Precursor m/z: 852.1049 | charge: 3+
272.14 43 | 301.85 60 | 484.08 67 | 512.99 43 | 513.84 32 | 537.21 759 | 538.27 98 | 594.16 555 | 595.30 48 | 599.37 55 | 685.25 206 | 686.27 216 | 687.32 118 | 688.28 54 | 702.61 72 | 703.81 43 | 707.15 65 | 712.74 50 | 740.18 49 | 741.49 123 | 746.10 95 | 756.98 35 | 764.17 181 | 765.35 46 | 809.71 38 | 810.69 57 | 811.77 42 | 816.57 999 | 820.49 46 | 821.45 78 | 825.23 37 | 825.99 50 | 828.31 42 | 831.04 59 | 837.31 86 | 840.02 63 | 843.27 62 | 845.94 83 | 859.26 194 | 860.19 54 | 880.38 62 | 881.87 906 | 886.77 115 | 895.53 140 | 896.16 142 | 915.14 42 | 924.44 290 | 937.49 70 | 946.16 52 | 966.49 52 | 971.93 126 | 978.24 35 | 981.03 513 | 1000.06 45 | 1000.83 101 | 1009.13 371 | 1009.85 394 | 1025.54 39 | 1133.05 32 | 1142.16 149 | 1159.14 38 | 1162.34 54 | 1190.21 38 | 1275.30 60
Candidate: [TMT6plex]-NSPAFLSTDLGDEDVGLGPPAPR (prob. 99%)
PTMs: a TMT 6/10/11-plex tag on the N-terminus; Molecular formula: C109[13C]4H177N28[15N]O38; Calculated monoisotopic mass: 2553.2914 Da; Protein match: SH3 and multiple ankyrin repeat domains protein 2 (Shank2, Q80Z38); Protein's organism: Mus musculus; Order taken from the database: N1-L6, S7-D9, L10-V15, P19-A21, P22-R23
Fragment matches: y2 at 272.14 | y5 at 537.21 | y6 at 594.16 | y7 at 707.15 | y8 at 764.17 | b6 at 859.26 | b9 at 1162.34 | b16^2+ at 924.44 | b17^2+ at 981.03 | b18^2+ at 1009.85 | b21^2+ at 1142.16 | b14-H2O^2+ at 837.31 | b15-H2O^2+ at 886.77 | b17-H2O^2+ at 971.93 | b5 or y8-H2O at 746.10 | b15^2+ or y18-H2O^2+ at 895.53 | b18-H2O^2+ or b18-NH3^2+ at 1000.83 | y5 isotope at 538.27 | y6 isotope at 595.30 | y8 isotope at 765.35 | b6 isotope at 860.19

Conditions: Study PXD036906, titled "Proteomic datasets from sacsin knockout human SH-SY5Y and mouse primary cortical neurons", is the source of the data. Sample source (organism): Mus musculus. Proteins were subjected to digestion with trypsin. Which fragmentation method? CID. MS2 resolution: low (0.5 m/z tolerance).